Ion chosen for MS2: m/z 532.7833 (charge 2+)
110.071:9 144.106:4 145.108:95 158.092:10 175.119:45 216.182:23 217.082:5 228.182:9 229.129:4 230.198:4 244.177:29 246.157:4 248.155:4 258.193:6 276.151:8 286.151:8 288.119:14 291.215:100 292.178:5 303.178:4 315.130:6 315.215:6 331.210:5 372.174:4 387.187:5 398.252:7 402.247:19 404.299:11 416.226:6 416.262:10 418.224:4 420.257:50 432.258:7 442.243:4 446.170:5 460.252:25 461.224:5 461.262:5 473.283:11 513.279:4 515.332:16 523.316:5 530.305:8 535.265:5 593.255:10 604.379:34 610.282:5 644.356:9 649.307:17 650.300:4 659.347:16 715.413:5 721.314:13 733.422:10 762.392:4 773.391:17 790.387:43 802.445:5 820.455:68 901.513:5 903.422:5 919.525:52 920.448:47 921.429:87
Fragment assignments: 145.11 (tag ion), 175.12 (y1), 649.31 (b4), 773.39 (y6), 158.09 (y1-17), 416.26 (y3), 286.15 (y2-17), 530.31 (y4), 398.25 (y3-18), 292.18 (b1), 535.27 (b3), 762.39 (b5), 303.18 (y2), 513.28 (y4-17)
Leading candidate: [+144.1021]-FENNIQR, 0.90
Modified residues: an iTRAQ 4-plex tag on the N-terminus
Molecular formula: C43[13C]3H73N14[15N]O14
Mass error: -1.1 ppm
Bond coverage: 5 of 6
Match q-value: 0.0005
Source protein: Dynein, axonemal, heavy chain 10 (Dnah10, D3YYQ8)
Organism: Mus musculus
Measured neutral mass: 1063.552 Da
Order not shown by the fragments: E2-N3

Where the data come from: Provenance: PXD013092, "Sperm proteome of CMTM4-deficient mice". Source organism: Mus musculus. Recorded for this sample: material: sperm; itraq mix: Cmtm4 knockout and wild type. Proteolysis was carried out with trypsin. Tandem mass spectra were obtained on Q Exactive.